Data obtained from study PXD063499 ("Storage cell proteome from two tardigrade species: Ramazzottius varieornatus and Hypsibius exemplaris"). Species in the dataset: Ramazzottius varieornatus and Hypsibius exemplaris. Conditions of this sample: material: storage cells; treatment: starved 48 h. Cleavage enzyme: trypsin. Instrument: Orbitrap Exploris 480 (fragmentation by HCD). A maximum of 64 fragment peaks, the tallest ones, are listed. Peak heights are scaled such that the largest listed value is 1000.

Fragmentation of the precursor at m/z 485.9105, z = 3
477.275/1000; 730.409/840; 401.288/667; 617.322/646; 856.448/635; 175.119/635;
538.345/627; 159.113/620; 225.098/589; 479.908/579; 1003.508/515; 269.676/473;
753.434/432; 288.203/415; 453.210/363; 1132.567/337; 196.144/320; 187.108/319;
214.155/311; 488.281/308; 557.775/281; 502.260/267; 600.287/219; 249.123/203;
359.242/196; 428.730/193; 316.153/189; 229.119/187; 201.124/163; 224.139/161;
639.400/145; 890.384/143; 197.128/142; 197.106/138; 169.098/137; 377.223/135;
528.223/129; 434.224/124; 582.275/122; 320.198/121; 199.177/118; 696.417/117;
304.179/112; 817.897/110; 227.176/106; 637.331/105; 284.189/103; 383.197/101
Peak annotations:
- y1 +R, 175.12
- y2 +I, 288.20
- y3 +L, 401.29
- y4 +H, 538.35
- y4(2+), 269.68
- y5 +T, 639.40
- y5(2+), 320.20
- y6 +G, 696.42
- y7 +G, 753.43
- y7(2+), 377.22
- y8 +C, 856.45
- y8(2+), 428.73
- y9 +F, 1003.51
- y9(2+), 502.26
- y10 +E, 1132.57
- b2 +HS, 225.10
- b4 +VE, 453.21
- b5 +F, 600.29
- b10(2+), 528.22
- y10-H2O(2+), 557.78
- b5-H2O, 582.28
- a2, 197.11
- parent-H2O(3+), 479.91
- int SV-CO, 159.11
- int SV-H2O, 169.10
- int SV, 187.11
- int VE-CO, 201.12
- int LI, 227.18
- int VE, 229.12
- int SVE, 316.15
Shortlist: {"HSVEFCGGTHLIR": "almost certain"}
Elemental formula: C63H98N20O18S
Explained intensity: 66%
Bonds covered: 11 of 12
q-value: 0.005
Protein match: Alanine--tRNA ligase (RvY_15107-1, A0A1D1W0P8)
Residues: 720-732
Protein's organism: Ramazzottius varieornatus
Residues the ladder does not order: H1-S2